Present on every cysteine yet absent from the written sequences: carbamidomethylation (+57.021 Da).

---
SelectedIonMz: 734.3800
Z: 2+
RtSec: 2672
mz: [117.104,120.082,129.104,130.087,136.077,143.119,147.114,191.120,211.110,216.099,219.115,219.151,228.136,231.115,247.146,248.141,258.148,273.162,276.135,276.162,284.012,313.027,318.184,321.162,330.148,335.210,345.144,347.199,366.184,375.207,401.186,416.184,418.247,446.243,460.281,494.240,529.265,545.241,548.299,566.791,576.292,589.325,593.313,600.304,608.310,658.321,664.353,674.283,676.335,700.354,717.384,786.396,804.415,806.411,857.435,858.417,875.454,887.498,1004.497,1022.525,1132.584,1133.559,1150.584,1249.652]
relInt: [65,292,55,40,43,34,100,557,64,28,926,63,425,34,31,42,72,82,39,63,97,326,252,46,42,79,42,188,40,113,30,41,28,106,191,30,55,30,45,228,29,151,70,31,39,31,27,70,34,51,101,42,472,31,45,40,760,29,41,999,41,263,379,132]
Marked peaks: 120.082 is imm(F), 129.104 is y1-H2O, 130.087 is y1-NH3, 147.114 is y1, 191.120 is a2, 216.099 is int(SQ), 219.115 is b2, 219.151 is int(FV-CO), 228.136 is int(VQ), 247.146 is int(FV), 248.141 is int(QF-CO), 258.148 is y2-H2O, 276.135 is int(QF), 318.184 is b3, 345.144 is int(SQE), 347.199 is y3, 375.207 is int(FVQ), 416.184 is int(ASQE), 418.247 is a4, 446.243 is b4, 460.281 is y4, 566.791 is y10-H2O++, 576.292 is b5-NH3, 589.325 is y5, 593.313 is b5, 664.353 is b6, 700.354 is y6-NH3, 717.384 is y6, 804.415 is y7, 875.454 is y8, 1022.525 is y9, 1133.559 is y10-NH3, 1150.584 is y10, 1249.652 is y11
Interpretation: AFVQFASQELAEK
Assignment confidence: toss-up, 45%
Also possible: AFVQFASQEIAEK (toss-up, 45%)
The I/L forms fit the peaks equally well.

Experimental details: The sample derives from Homo sapiens. The experiment used HCD for fragmentation.